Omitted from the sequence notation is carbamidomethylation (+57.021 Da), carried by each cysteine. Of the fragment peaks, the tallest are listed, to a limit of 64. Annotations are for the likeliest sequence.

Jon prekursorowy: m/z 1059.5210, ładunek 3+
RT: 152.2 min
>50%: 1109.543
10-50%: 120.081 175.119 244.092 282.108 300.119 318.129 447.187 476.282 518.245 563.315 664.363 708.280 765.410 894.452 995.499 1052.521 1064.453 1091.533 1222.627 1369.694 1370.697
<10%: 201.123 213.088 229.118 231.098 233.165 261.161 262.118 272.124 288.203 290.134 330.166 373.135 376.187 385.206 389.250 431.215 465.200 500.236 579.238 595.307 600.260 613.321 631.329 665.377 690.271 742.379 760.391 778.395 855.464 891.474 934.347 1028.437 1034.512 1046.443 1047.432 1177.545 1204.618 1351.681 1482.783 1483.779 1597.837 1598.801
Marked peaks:
ion	m/z
y1 +R	175.119
y2 +L	288.203
y3 +T	389.250
y4 +S	476.282
y5 +S	563.315
y6 +T	664.363
y7 +T	765.410
y8 +E	894.452
y9 +T	995.499
y10 +G	1052.521
y11 +G	1109.543
y12 +L	1222.627
y13 +F	1369.694
y14 +L	1482.783
b2 +(fo)-TT	231.098
b3 +S	318.129
b4 +F	465.200
b5 +N	579.238
b6 +E	708.280
b9 +ENL	1064.453
b10 +I	1177.545
y10-H2O	1034.512
y11-H2O	1091.533
y12-H2O	1204.618
y13-H2O	1351.681
b2-H2O	213.088
b3-H2O	300.119
b4-H2O	447.187
b6-H2O	690.271
b8-NH3	934.347
b9-H2O	1046.443
b9-NH3	1047.432
a3	290.134
internal IS	201.123
internal LD	229.118
internal LF-CO	233.165
internal NE	244.092
internal LF	261.161
internal FN	262.118
internal TLD	330.166
internal NEE	373.135
internal DLF	376.187
internal TTLD	431.215
immonium F	120.081
y13 isotope	1370.697
y14 isotope	1483.779
Top candidate: (fo)-TTSFNEENLISTTLDLFLGGTETTSSTLR
Estimated probability: 85%
Alternatives: anything else (confidence 15%)
Modified residues: formylation on the N-terminus
Calculated monoisotopic mass: 3175.5408 Da
Mass error: +0.1 ppm
Explained intensity: 85%
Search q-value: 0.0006
Protein's organism: Mus musculus
Precursor neutral mass: 3175.541 Da
Order not fixed by the main ion series: T1-T2, E7-L9, S11-D15

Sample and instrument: Sample organism: Mus musculus. The sample: genotype: wild type; material: kidney; extract: integral membrane fraction (carbonate-extracted); time: adult. enzyme=trypsin.